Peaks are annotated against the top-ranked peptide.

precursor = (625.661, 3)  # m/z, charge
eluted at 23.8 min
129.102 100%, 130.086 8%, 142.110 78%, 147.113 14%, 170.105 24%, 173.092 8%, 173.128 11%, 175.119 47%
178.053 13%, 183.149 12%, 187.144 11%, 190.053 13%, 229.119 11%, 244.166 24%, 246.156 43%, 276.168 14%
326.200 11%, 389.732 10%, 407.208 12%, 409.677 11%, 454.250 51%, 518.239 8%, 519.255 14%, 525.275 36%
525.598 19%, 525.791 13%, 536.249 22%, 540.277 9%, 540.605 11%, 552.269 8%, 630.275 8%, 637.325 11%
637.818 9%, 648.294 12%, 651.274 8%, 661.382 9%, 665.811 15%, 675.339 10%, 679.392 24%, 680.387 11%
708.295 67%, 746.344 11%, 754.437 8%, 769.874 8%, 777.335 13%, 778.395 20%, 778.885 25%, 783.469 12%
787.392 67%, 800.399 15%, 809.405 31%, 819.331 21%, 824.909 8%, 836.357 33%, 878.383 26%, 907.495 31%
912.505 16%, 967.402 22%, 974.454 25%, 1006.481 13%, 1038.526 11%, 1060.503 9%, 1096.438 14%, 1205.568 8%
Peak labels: 175.119 [y1] | 246.156 [y2] | 519.255 [y5] | 648.294 [y6] | 777.335 [y7] | 878.383 [y8] | 1006.481 [y9] | 1205.568 [y11] | 170.105 [b3-H2O++]
Suggested sequence: KVESLIAQKTEESADAR (prob. 0.90)
PTMs: none
Molecular formula: C78H135N23O30
Explained intensity: 15%
Backbone bonds with an ion: 8 of 16
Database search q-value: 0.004
Protein: Laminin subunit beta-1 (Lamb1, A0A8I5ZQ25)
Location: 1748-1764
Order not shown by the fragments: K1-I6, A7-Q8, S13-D15

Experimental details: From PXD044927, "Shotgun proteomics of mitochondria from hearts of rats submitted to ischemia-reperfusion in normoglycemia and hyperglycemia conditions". This sample is of Rattus norvegicus origin. Sample conditions: material: cardiac mitochondria; treatment: ex vivo ischemia-reperfusion; medium: hyperglycemic Krebs-Henseleit buffer. The proteins were cleaved with trypsin. These spectra were measured on Q Exactive HF.